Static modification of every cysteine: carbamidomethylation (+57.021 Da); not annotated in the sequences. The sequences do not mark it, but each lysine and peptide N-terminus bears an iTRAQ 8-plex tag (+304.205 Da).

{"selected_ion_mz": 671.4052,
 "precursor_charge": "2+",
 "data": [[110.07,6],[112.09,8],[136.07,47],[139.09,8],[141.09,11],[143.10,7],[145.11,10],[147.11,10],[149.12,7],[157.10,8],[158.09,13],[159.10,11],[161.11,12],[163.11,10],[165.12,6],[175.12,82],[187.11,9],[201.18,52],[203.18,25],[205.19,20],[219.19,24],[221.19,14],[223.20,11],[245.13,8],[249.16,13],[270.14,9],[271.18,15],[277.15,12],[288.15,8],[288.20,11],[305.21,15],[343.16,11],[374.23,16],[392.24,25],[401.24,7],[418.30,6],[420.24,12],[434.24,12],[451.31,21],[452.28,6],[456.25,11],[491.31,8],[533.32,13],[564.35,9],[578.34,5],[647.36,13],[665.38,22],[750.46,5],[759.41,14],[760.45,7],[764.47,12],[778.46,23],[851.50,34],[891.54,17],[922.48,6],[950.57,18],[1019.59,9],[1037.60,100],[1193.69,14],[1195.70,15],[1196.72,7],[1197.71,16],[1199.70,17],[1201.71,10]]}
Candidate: SVSSLLYLR
Conf.: 99%
Modified residues: only the fixed ones | Elemental formula: C54[13C]7H104N15[15N]O17 | Calculated mass: 1340.7971 Da | Explained intensity: 40% | Bonds covered: 8 of 8 | Protein: Uncharacterized protein (PTTT1_LOCUS4402, A0A8J9SEB6) | Measured neutral mass: 1340.796 Da | Order not shown by the fragments: none
What each peak is: {"y1": 175.12, "y2": 288.20, "y4": 564.35, "y6": 764.47, "y7": 851.50, "y8": 950.57, "b1": 392.24, "b2": 491.31, "b3": 578.34, "b4": 665.38, "b5": 778.46, "b6": 891.54, "y1-NH3": 158.09, "y2-NH3": 271.18, "y3-NH3": 434.24, "b4-H2O": 647.36, "b5-H2O": 760.45, "a5": 750.46, "internal-SSL-H2O": 270.14, "internal-SSL": 288.15, "internal-SSLL": 401.24, "Imm-R-NH3": 112.09, "Imm-Y": 136.07}

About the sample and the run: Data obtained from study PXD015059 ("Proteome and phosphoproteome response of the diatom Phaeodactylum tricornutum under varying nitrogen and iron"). Sampled organism(s): Phaeodactylum tricornutum. Recorded for this sample: material: cells. Proteins were digested with trypsin. Spectra from LTQ Orbitrap Velos.